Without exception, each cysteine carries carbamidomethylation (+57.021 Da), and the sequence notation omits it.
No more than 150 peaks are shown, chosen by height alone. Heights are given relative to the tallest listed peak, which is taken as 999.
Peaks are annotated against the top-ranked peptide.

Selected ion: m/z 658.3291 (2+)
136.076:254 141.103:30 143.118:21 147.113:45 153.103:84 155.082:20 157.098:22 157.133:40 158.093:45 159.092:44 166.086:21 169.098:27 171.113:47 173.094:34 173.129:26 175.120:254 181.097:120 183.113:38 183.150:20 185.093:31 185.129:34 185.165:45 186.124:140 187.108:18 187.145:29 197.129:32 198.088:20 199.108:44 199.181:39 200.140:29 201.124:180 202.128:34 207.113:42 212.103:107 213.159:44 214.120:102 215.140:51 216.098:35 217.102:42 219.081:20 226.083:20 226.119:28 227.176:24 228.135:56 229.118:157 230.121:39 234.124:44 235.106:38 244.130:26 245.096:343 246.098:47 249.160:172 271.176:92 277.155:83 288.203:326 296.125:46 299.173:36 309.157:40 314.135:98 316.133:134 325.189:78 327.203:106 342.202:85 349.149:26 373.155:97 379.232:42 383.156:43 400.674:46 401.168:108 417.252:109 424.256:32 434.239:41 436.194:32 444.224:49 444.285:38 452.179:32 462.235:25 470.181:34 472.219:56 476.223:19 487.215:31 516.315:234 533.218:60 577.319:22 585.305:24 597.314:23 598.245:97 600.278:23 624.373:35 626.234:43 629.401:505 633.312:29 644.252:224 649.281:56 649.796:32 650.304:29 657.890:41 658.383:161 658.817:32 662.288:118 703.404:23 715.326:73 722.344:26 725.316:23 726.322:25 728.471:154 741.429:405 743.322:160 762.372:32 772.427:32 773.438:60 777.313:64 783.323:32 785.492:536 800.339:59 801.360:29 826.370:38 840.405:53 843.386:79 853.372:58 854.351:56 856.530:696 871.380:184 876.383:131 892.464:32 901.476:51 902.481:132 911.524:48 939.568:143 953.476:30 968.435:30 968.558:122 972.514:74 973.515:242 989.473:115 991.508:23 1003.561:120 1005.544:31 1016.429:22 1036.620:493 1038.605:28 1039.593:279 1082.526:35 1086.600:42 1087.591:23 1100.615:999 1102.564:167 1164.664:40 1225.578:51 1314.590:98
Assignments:
- 175.120: y1 +R
- 476.223: y3 +WD
- 662.288: y5 +GE
- 777.313: y6 +N[Deamidated]
- 876.383: y7 +V
- 989.473: y8 +L
- 1102.564: y9 +L
- 214.120: b2 +NV
- 327.203: b3 +L
- 158.093: y1-NH3
- 186.124: a2
- 159.092: W immonium
Possible sequences:
- NVLLVN[Deamidated]GEWDR [low]
Observed mass: 1314.644 Da

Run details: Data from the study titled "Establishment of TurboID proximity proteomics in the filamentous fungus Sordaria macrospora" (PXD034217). The sample was prepared from Sordaria macrospora. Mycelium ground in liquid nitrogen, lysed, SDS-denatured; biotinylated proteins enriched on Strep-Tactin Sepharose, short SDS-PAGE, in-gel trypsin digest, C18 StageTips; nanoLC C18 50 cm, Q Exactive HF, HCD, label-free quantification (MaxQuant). Sample conditions: material: mycelium; medium: Sordaria Westergaard's medium with 50 nM biotin and 40 mg/L arginine; time: 4 days growth; treatment: biotin boost 10 µM, 30 min; extract: biotin affinity purification (Strep-Tactin). Enzyme: trypsin. The mass spectrometer used for acquisition was Q Exactive HF. Peaks come from MaxQuant's processed lists, in which most multiply charged fragments are given as 1+.